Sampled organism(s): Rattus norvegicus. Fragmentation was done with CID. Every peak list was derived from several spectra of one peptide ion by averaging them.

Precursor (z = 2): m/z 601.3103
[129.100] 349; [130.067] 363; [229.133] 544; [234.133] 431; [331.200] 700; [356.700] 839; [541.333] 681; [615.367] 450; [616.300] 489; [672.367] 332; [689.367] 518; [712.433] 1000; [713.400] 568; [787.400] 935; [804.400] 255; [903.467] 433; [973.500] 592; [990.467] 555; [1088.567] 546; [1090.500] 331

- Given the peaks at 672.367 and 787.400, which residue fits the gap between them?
  The peaks are 115.033 apart, matching aspartate (D) with residue mass 115.027.

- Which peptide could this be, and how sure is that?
  * LDSVDMPLPSK [very strong, 99%]

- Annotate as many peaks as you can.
  129.100 = y1-18; 331.200 = y3; 541.333 = y5; 672.367 = y6; 787.400 = y7; 973.500 = y9

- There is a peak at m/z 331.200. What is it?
  The peak at m/z 331.200 belongs to y3, i.e. the last 3 residues (PSK), charge 1+.

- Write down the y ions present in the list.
  y3, y5, y6, y7 and y9.

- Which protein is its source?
  Disks large-associated protein 4 (Dlgap4, P97839), residues 419 to 429.